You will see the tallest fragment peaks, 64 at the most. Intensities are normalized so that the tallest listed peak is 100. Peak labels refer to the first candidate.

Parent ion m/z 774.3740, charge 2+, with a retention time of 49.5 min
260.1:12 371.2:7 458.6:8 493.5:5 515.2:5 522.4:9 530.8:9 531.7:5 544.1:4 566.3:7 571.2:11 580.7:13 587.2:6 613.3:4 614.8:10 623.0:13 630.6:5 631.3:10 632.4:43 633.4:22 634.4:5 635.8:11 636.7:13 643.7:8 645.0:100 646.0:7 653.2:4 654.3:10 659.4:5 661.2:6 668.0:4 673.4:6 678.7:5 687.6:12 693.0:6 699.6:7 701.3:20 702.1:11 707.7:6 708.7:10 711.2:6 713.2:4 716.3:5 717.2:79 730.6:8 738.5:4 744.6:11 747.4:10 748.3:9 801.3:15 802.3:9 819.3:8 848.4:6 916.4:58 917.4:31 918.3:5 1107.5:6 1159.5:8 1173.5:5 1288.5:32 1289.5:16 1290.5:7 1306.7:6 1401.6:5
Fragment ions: 260.1: y2 +IK; 632.4: y6; 747.4: y7 +D; 1107.5: y10 +GRF; 623.0: y11^2 +H; 673.4: y12^2 +T; 717.2: y13^2 +S; 654.3: b6; 801.3: b7 +F; 916.4: b8 +D; 530.8: b10^2 +GS; 1159.5: b11 +V; 1288.5: b12 +E; 645.0: b12^2; 1401.6: b13 +I; 701.3: b13^2; 371.2: y3-H2O; 633.4: y6+i; 802.3: b7+i; 917.4: b8+i; 1289.5: b12+i
Potential peptides:
1. DSTHGRFDGSVEIK | 99%
Elemental formula: C65H102N20O24 | Theoretical neutral mass: 1546.7376 Da | Error: -2.7 ppm | Backbone bonds with an ion: 11 of 13 | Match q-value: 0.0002 | Source protein: Glyceraldehyde-3-phosphate dehydrogenase 1 (tdh1, P78958) | Organism: Schizosaccharomyces pombe | Neutral mass: 1546.733 Da

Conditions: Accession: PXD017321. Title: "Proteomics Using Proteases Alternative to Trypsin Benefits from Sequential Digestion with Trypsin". organism=Schizosaccharomyces pombe OY26. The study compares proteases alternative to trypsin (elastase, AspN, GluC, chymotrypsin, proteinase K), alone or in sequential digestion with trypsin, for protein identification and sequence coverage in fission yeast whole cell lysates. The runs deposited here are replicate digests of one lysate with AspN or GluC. The sample: strain: oy26; material: whole cell lysate; extract: in-gel digest with AspN. Protein cleavage by Asp-N. The mass spectrometer used was LTQ Orbitrap Elite, with CID as the fragmentation method. Fragment masses are of low resolution, good to about 0.5 m/z.